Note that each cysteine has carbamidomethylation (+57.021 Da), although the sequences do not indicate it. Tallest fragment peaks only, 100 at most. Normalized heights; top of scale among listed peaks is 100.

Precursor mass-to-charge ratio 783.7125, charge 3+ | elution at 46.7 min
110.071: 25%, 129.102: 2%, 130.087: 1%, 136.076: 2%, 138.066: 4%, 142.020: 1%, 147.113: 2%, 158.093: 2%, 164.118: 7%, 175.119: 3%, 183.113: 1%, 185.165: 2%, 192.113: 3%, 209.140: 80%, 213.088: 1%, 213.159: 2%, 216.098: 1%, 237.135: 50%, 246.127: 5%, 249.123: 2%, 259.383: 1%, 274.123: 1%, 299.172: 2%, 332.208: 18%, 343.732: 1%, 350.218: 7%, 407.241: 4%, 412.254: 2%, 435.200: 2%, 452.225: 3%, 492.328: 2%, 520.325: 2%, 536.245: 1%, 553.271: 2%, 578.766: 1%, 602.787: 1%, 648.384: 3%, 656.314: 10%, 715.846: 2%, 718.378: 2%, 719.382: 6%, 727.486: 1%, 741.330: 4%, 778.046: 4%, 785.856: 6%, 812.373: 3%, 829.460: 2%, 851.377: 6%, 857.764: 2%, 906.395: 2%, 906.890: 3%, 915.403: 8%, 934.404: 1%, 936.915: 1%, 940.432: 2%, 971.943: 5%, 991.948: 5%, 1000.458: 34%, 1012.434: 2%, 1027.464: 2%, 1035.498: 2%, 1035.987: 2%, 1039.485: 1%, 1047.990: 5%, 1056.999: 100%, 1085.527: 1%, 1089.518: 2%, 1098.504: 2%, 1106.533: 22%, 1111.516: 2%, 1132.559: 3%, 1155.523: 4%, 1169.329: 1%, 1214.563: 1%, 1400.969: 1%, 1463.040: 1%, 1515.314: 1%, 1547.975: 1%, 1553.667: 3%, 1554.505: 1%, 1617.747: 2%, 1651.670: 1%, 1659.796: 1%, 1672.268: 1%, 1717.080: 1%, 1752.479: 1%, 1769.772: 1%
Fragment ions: y1 = 175.119; y4 = 452.225; y5 = 553.271; y7 = 741.330; y8 = 812.373; y9 = 940.432; y10 = 1027.464; y11 = 1098.504; y12 = 1155.523; y13²⁺ = 656.314; y16²⁺ = 785.856; y17²⁺ = 851.377; y18²⁺ = 915.403; y19²⁺ = 971.943; y20²⁺ = 1000.458; y21²⁺ = 1056.999; y22²⁺ = 1106.533; b2 = 237.135; b3 = 350.218; b4 = 407.241; b5 = 520.325; b6 = 648.384; y1-NH3 = 158.093; y4-NH3 = 435.200; y5-NH3 = 536.245; y16-NH3 = 1553.667; y18-H2O²⁺ = 906.395; y18-NH3²⁺ = 906.890; y20-NH3²⁺ = 991.948; y21-H2O²⁺ = 1047.990; b3-H2O = 332.208; a2 = 209.140; a5 = 492.328; internal VI-CO = 185.165; internal VI = 213.159; internal SQ = 216.098; internal GLQ = 299.172; internal IGLQ = 412.254; imm H = 110.071; imm Y = 136.076
Candidate: HVIGLQMGSN(deam)RGASQAGMTGYGR (0.99)
Modifications: deamidation on N10
Molecular formula: C96H157N33O32S2
Error: +1.8 ppm
Observed mass: 2348.116 Da
Order not fixed by the main ion series: G8-N10, G17-M18, G20-G22

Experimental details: Species sampled: Homo sapiens. Sample conditions: clinical group: histologically normal; time: adult; material: prostate; extract: SDS-PAGE gel protein fractionation; method: gel fractionation, LTQ Orbitrap Elite; fraction: 19. Protease used: trypsin. Fragmentation technique: HCD.